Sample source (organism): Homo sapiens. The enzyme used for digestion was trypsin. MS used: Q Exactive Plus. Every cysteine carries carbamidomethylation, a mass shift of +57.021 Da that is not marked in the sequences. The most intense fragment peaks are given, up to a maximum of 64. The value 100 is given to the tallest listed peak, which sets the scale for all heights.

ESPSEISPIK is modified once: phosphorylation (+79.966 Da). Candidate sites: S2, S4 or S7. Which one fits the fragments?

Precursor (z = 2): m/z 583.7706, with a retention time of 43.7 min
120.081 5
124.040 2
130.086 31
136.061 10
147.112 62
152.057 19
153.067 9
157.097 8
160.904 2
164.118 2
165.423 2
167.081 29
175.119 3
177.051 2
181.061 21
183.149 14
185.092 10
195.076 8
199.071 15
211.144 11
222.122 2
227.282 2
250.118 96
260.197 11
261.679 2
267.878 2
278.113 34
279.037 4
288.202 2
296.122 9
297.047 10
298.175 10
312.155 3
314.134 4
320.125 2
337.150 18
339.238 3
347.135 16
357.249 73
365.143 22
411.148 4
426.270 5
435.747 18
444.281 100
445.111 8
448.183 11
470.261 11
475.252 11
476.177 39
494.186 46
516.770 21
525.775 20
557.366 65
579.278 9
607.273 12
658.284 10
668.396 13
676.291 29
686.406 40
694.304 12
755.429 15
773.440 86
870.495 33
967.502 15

S2 bears the modification, and the peptide is ES(ph)PSEISPIK. Compatible with y8^2 at 435.747, y7 at 773.440 and y8 at 870.495: S2. Not compatible: S4. The signal assigned to y4 at 444.281, y5 at 557.366 and y7 at 773.440 is compatible with S2 and not with S7.

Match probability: 0.99
Fragment ions: 444.281 [y4]; 773.440 [y7]; 357.249 [y3]; 557.366 [y5]; 147.112 [y1]; 686.406 [y6]; 870.495 [y8]; 130.086 [y1-NH3]; 167.081 [int. PS-H2O]; 435.747 [y8^2]; 199.071 [b2-H3PO4]; 755.429 [y7-H2O]; 183.149 [int. PI-CO]; 668.396 [y6-H2O]; 260.197 [y2]; 211.144 [int. PI]; 470.261 [y9-H3PO4^2]; 297.047 [b2]; 185.092 [int. PS]; 298.175 [int. ISP]; 296.122 [b3-H3PO4]; 157.097 [int. PS-CO]; 426.270 [y4-H2O]; 279.037 [b2-H2O]; 314.134 [int. PSE]; 339.238 [y3-H2O]